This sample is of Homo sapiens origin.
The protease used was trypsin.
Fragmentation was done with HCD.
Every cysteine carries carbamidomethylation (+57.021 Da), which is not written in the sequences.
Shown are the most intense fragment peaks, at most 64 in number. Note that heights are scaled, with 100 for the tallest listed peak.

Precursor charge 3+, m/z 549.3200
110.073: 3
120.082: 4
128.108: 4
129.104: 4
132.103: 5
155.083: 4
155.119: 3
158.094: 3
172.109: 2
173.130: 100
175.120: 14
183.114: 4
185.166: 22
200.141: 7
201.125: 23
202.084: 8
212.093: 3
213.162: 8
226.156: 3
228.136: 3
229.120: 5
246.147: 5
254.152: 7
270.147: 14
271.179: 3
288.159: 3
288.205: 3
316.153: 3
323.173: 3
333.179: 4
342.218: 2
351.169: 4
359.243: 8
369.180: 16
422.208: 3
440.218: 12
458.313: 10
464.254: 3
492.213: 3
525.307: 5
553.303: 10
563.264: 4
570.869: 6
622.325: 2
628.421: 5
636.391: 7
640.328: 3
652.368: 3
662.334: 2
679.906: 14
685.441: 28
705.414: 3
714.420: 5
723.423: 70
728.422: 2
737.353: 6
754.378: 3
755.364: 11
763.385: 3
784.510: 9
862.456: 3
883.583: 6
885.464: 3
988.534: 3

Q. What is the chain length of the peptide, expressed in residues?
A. Length: 16 residues.

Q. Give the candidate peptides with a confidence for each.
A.
1. SLSSMTRVVGGLVALR | 90%

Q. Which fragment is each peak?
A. 173.130 [a2], 723.423 [y14^2], 685.441 [y7], 201.125 [b2], 185.166 [internal LV-CO], 270.147 [b3-H2O], 175.120 [y1], 679.906 [y13^2], 458.313 [y4], 784.510 [y8], 213.162 [internal LV], 359.243 [y3], 636.391 [y12^2], 883.583 [y9], 570.869 [y11^2], 714.420 [y14-H2O^2], 628.421 [y6], 183.114 [b2-H2O], 763.385 [b7], 228.136 [internal GGL], 271.179 [y2-NH3], 158.094 [y1-NH3], 288.159 [b3], 862.456 [b8], 288.205 [y2], 342.218 [y3-NH3]

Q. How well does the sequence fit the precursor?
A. Since the calculated m/z is 549.3188, the error works out to +2.2 ppm.

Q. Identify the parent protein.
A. Coagulation factor XII (F12, P00748), residues 366 to 381.

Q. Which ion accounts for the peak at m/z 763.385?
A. m/z 763.385 corresponds to b7, i.e. the first 7 residues (SLSSMTR), charge 1+.

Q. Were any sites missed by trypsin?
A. Yes, 1; the enzyme did not cut after R7.